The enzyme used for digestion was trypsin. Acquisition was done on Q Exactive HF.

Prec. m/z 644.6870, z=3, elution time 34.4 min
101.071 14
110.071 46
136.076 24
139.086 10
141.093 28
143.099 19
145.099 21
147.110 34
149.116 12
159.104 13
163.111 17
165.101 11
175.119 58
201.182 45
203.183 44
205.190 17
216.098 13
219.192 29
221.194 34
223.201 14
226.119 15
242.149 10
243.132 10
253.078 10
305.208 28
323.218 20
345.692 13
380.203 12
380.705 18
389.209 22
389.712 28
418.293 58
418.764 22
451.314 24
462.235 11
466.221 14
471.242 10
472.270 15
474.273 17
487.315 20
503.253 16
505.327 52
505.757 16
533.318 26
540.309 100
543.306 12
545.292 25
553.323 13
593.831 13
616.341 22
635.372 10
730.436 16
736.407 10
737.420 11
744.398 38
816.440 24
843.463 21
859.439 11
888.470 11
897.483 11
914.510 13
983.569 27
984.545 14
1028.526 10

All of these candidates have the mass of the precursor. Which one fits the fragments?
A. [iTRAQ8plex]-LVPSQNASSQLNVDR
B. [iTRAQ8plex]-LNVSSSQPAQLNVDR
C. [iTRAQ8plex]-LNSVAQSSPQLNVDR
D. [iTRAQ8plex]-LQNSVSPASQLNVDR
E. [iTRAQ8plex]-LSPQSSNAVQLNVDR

(E)

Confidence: almost certain
Fragment ions: immonium Q 101.071, y1 175.119, y3 389.209, b1 418.293, b2-H2O 487.315, y4 503.253, b2 505.327, y5 616.341, b4 730.436, y6 744.398, y7 843.463, y8-NH3 897.483, y8 914.510